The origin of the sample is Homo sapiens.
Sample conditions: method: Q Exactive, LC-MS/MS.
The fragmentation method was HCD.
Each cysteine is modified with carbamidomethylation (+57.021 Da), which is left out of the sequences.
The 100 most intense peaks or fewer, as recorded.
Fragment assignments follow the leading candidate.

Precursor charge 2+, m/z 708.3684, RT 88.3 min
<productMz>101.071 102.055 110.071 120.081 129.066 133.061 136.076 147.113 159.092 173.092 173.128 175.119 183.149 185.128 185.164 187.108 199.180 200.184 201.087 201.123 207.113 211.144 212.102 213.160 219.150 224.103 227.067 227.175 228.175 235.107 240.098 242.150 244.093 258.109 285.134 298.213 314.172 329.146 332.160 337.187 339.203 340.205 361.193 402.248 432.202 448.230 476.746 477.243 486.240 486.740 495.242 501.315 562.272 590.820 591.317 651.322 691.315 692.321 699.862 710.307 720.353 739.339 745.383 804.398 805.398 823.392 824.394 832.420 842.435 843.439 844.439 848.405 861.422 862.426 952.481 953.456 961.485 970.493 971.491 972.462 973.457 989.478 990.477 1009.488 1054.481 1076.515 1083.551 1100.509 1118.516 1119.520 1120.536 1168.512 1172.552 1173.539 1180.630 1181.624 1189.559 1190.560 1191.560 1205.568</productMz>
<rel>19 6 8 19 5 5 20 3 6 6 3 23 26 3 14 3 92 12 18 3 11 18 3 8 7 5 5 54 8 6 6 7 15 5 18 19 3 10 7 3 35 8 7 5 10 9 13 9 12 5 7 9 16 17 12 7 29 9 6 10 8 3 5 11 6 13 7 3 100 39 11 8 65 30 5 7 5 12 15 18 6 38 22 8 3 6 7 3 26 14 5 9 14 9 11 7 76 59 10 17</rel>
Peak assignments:
101.071: Imm-Q
102.055: Imm-E
159.092: Imm-W
173.092: internal AE-CO
175.119: y(1)
185.128: internal IA
199.180: a(2)
200.184: a(2) iso1
201.087: internal AE
227.175: b(2)
240.098: internal EQ-H2O
244.093: internal EN
258.109: internal EQ
298.213: b(3)
314.172: internal IAE
329.146: internal AEQ
448.230: y(3)
486.240: y(8)-H2O 2+
486.740: y(8)-H2O 2+ iso1
495.242: y(8) 2+
562.272: y(4)
691.315: y(5)
692.321: y(5) iso1
804.398: y(6)
805.398: y(6) iso1
861.422: y(7)
862.426: y(7) iso1
989.478: y(8)
990.477: y(8) iso1
1100.509: y(9)-H2O
1118.516: y(9)
1119.520: y(9) iso1
1189.559: y(10)
1190.560: y(10) iso1
1191.560: y(10) iso2
Candidate: LIAEQGLENSWR, 99%
Elemental formula: C62H98N18O20
Mass error: +1.2 ppm
Bond coverage: 9 of 11
From protein: Alanine--glyoxylate aminotransferase (AGXT, P21549)
Location: 278-289
Precursor neutral mass: 1414.722 Da
Order not fixed by the main ion series: S10-W11